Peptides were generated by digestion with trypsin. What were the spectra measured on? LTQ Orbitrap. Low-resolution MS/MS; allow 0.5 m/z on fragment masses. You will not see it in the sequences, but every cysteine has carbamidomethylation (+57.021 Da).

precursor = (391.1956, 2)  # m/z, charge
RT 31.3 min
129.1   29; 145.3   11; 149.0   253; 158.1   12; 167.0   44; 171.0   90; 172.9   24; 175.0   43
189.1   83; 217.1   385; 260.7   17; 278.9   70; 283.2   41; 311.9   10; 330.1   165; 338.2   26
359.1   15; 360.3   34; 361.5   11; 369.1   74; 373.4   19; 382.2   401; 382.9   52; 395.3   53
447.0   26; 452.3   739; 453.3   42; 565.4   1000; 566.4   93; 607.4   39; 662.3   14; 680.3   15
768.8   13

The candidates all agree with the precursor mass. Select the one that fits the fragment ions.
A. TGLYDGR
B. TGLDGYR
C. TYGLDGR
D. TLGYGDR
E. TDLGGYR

Answer: E

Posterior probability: 99%
Annotated peaks: y1 at 175.0; a2 at 189.1; b2 at 217.1; y5++ at 283.2; b3 at 330.1; y2 at 338.2; b4-H2O at 369.1; p-H2O++ at 382.2; y3 at 395.3; y4 at 452.3; y4 13C at 453.3; y5 at 565.4; y5 13C at 566.4; b6 at 607.4